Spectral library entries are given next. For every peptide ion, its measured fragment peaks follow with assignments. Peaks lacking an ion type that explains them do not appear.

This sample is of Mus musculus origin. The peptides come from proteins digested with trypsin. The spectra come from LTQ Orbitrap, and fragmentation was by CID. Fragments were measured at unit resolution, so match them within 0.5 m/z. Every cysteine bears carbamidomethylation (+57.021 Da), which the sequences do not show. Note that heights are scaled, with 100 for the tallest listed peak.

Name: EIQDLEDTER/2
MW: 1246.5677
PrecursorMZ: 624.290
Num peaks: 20
225.16 4 b2-H2O+
353.12 22 b3-H2O+
405.30 11 y3+
468.25 34 b4-H2O+
494.34 26 y8-H2O++
503.24 26 y8++ or y4-NH3+
520.21 67 y4+
521.18 5 y4+ isotope
581.18 60 b5-H2O+
599.24 7 b5+
615.46 36 precursor-H2O++
649.25 100 y5+
650.31 9 y5+ isotope
710.14 25 b6-H2O+
728.29 7 b6+
762.41 16 y6+
859.29 10 y7-H2O+
877.34 46 y7+
878.48 5 y7+ isotope
1005.34 15 y8+
Probability: 99%

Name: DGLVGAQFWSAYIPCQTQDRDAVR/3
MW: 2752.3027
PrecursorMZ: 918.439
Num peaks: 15
385.11 2 b4+
673.50 48 y11++
729.91 9 y12++
788.33 4 b8+
823.64 35 y21+++
847.09 4 y14++
890.52 12 y15++
983.77 35 y16++
1057.29 21 y17++
1111.96 3 y18-H2O++
1121.16 22 y18++
1175.97 2 y20-H2O++
1185.22 100 y20++
1234.62 19 y21++
1289.97 3 b23++
Probability: 99%

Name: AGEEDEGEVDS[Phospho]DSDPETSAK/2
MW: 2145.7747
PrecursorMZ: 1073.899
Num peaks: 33
502.02 5 b5+
613.17 3 b6-H2O+
615.23 2 y6-NH3+
632.40 32 y6+
747.26 5 y7+
799.06 5 b8-H2O+
817.18 8 b8+
834.16 11 y8+
898.41 8 b9-H2O+
899.30 3 b9-H2O+ isotope
916.02 10 b9+
945.69 14 y17++
949.28 6 y9+
960.96 3 y18-H3PO4++
1024.92 100 precursor-H3PO4++
1031.23 24 b10+
1116.36 11 y10+
1117.35 4 y10+ isotope
1133.32 14 y11-H3PO4+
1134.34 3 y11-H3PO4+ isotope
1231.38 23 y11+
1313.23 14 b12+
1330.31 4 y12+
1400.18 3 b13+
1417.22 11 b14-H3PO4+
1441.42 3 y13-H2O+
1515.15 44 b14+
1627.37 12 y15-H2O+
1643.27 6 b16-H3PO4+
1744.53 2 b17-H3PO4+
1760.30 4 y16+
1842.44 3 b17+
1929.46 2 b18+
Probability: 98%